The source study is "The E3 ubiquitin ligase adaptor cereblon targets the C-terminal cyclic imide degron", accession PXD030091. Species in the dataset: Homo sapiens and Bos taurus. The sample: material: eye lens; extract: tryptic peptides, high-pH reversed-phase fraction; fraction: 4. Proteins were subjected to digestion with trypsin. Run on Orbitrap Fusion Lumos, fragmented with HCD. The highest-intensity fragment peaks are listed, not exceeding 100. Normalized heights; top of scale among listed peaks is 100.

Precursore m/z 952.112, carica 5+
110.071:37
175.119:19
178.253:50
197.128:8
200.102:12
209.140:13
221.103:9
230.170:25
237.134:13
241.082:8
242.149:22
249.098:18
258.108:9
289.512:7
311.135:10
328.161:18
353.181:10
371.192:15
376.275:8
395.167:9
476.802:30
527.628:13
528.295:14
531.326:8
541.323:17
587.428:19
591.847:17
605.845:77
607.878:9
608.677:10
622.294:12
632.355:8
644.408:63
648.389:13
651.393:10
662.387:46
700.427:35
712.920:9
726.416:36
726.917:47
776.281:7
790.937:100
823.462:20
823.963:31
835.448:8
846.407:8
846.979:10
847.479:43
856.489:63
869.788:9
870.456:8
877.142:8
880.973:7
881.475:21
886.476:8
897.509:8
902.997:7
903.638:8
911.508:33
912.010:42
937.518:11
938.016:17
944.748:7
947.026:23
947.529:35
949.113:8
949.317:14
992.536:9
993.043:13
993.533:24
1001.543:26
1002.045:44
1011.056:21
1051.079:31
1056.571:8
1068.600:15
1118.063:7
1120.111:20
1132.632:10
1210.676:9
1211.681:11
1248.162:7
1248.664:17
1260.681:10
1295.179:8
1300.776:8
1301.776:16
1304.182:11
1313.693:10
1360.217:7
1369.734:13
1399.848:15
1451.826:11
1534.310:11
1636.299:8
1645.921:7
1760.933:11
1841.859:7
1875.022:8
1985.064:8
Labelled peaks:
ion	m/z
y1	175.119
y5	531.326
y6	644.408
y8	856.489
y10	1300.776
y11	1399.848
y11^2	700.427
y13	1645.921
y13^2	823.462
y14	1760.933
y14^2	880.973
y15^2	937.518
y16^2	1001.543
y17^2	1051.079
y20^2	1248.162
b1	587.428
b4^2	476.802
b5^2	541.323
b6	1210.676
b6^2	605.845
b7^2	662.387
b8	1451.826
b8^2	726.416
b9^2	790.937
b9^3	527.628
b10^2	847.479
b11^2	911.508
b12^2	947.026
b13^2	1011.056
y16-NH3	1985.064
y16-H2O^2	992.536
y22-NH3^2	1360.217
b11-NH3^2	902.997
b12-H2O	1875.022
b12-H2O^2	938.016
b13-H2O^2	1002.045
b19-NH3^2	1369.734
int QA	200.102
int HV-CO	209.140
int HV	237.134
int IQ	242.149
int QE	258.108
int QAQ	328.161
int EIQ-H2O	353.181
int EIQ	371.192
int EQH	395.167
immonium H	110.071
whole tag	230.170
b8^2 isotope	726.917
y13^2 isotope	823.963
b11^2 isotope	912.010
b12^2 isotope	947.529
y16-H2O^2 isotope	993.043
y16-H2O^2 2nd isotope	993.533
b6 isotope	1211.681
y20^2 isotope	1248.664
Proposed peptides:
1. [+229.1629]-K[+229.1629]LHDEEIQELQAQIQEQHVQIDMDVSK[+229.1629]PDLTAALR, probability 0.99
Mods: a TMT 6/10/11-plex tag on the N-terminus, a TMT 6/10/11-plex tag on K1 and a TMT 6/10/11-plex tag on K27
Backbone bonds with an ion: 23 of 34
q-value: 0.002
Observed mass: 4755.524 Da
Stretches of unproven order: L2-D4, I14-Q15, E16-H18, M23-D24, S26-K27, P28-D29, T31-L34